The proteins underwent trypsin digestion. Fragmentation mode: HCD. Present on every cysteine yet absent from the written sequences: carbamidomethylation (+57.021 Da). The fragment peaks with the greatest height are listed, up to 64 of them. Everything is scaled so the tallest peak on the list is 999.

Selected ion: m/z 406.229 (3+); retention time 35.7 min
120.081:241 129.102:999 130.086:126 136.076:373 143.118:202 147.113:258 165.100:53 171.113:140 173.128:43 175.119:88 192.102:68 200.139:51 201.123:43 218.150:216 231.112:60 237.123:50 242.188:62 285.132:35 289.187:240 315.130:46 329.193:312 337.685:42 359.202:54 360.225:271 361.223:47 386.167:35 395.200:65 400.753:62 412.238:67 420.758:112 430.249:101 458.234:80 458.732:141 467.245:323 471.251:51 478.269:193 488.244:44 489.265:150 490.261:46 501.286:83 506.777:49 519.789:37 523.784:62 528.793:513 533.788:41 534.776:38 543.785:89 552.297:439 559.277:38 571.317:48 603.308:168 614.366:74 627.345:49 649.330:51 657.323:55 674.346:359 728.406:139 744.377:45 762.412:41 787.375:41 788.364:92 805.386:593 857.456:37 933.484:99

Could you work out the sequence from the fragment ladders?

At charge 3+, a precursor m/z of 406.229 gives a neutral mass of 1215.665 Da.

y ions read from the C-terminal end; the starting point is water plus a proton (19.018):
y1 147.113: +128.095 = K
y2 218.150: +71.037 = A
y3 289.187: +71.037 = A
y4 360.225: +71.038 = A
y5 489.265: +129.040 = E
y6 603.308: +114.043 = N
y7 674.346: +71.038 = A
y8 805.386: +131.040 = M
y9 933.484: +128.098 = K
Last y ion to whole peptide (MH+): 283.19 = a gap (residues unknown)

b series, read from the N-terminus, starting from a proton (1.007):
b2 171.113: +170.106 = a gap that fits A + V, or G + L/I (order open)
b(n) 614.366: +443.253 = a gap (residues unknown)
b(n) 728.406: +114.040 = N
b(n) 857.456: +129.050 = E

Given the precursor mass, the b ion at 171.113 and the y ion at 933.484 break bonds that are 113.08 apart: L/I

Reading, N- to C-terminus: [170.106 Da]LKMANEAAAK (unresolved stretches are given as masses). L stands for leucine or isoleucine, which have the same mass.

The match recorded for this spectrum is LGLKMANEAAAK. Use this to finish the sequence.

- LG: calculated 170.106, observed 170.106
Calculated mass 1215.665 Da; observed 1215.665 Da.

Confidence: 99%
Assignments: 147.113 -> y1; 218.150 -> y2; 289.187 -> y3; 360.225 -> y4; 489.265 -> y5; 603.308 -> y6; 674.346 -> y7; 805.386 -> y8; 933.484 -> y9; 467.245 -> y9²⁺; 523.784 -> y10²⁺; 552.297 -> y11²⁺; 171.113 -> b2; 614.366 -> b6; 728.406 -> b7; 857.456 -> b8; 129.102 -> y1-H2O; 130.086 -> y1-NH3; 200.139 -> y2-H2O; 201.123 -> y2-NH3; 471.251 -> y5-H2O; 657.323 -> y7-NH3; 787.375 -> y8-H2O; 788.364 -> y8-NH3; 458.234 -> y9-H2O²⁺; 458.732 -> y9-NH3²⁺; 543.785 -> y11-NH3²⁺; 143.118 -> a2; 242.188 -> int. LK; 315.130 -> int. ANE; 386.167 -> int. ANEA; 430.249 -> int. GLKM